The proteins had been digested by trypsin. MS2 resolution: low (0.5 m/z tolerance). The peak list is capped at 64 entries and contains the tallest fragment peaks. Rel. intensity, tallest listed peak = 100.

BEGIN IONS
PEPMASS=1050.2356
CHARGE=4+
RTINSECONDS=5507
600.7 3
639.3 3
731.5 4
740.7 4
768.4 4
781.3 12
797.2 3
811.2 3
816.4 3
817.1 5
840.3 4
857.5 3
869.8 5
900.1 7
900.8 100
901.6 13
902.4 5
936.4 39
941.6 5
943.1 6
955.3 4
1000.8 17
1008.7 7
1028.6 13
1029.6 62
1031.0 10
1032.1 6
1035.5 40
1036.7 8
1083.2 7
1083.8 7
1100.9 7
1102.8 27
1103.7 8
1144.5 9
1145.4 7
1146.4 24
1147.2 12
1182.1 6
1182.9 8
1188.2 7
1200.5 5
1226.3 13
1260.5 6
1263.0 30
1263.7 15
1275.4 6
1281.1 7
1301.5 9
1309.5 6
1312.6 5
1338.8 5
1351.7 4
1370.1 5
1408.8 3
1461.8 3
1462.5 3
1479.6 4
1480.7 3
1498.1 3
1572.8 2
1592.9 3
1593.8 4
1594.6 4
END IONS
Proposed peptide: DASSYLMMEHVSGALSDLSFGEAPAAPQPSMSSEERKER
Confidence: probable
Molecular formula: C176H277N49O64S3
Monoisotopic mass: 4196.9089 Da
Error: +1.0 ppm
Cleavages seen: 8 of 38
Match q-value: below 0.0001
Order not fixed by the main ion series: D1-M7, M8-A14, L15-L18, F20-G21, P24-A26, P27-R39
Annotation:
- 768.4: b(7)
- 781.3: y(13)++
- 900.8: y(16)++
- 936.4: y(17)++
- 1000.8: y(18)++
- 1028.6: b(9) or y(19)++
- 1102.8: y(20)++
- 1144.5: y(32)+++
- 1146.4: y(21)++
- 1479.6: b(14)